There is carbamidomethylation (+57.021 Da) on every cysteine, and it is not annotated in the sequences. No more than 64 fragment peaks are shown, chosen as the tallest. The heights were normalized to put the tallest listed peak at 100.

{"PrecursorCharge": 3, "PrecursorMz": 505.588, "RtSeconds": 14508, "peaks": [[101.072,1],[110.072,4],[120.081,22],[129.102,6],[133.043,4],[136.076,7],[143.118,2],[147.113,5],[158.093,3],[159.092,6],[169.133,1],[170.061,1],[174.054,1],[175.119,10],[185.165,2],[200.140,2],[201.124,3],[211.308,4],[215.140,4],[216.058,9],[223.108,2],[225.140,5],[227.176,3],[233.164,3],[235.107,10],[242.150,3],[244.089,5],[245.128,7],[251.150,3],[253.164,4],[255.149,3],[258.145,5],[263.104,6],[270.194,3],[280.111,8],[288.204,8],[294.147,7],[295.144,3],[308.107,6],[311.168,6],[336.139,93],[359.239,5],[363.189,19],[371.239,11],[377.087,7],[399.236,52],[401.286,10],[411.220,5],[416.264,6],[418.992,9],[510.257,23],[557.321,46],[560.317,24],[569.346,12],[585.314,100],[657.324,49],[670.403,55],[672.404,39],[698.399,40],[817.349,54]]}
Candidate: RLEWLCFFSEK
Probability correct: 0.99
Runners-up: none in contention
Chemical formula: C71H103N17O18S; Calculated mass: 1513.7388 Da; Backbone bonds with an ion: 8 of 10; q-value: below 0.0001; Protein's organism: Toxoplasma gondii; Residues the ladder does not order: R1-L2, S9-E10
Matched peaks: 147.113 is y1, 363.189 is y3, 510.257 is y4, 657.324 is y5, 817.349 is y6, 270.194 is b2, 399.236 is b3, 585.314 is b4, 698.399 is b5, 129.102 is y1-18, 258.145 is y2-18, 253.164 is b2-17, 371.239 is a3, 557.321 is a4, 670.403 is a5, 235.107 is FS internal, 280.111 is CF-28 internal, 295.144 is FF internal, 308.107 is CF internal, 120.081 is immonium F, 133.043 is immonium C(cam), 159.092 is immonium W

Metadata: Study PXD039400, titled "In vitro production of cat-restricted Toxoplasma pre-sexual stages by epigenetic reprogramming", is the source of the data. The study covers Homo sapiens and Toxoplasma gondii RH. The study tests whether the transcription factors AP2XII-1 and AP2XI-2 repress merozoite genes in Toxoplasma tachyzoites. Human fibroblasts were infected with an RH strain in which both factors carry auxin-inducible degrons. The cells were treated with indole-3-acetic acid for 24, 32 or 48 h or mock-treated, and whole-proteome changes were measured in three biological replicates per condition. Sample conditions: strain: RH AP2XII-1 mAID / AP2XI-2 mAID; material: infected human foreskin fibroblast cells; genotype: AP2XII-1 and AP2XI-2 conditional double knockdown (auxin-inducible degron); treatment: indole-3-acetic acid (AP2 depletion); time: 48 h; medium: DMEM with 10% fetal bovine serum. Protease: trypsin. Source instrument: Q Exactive HF.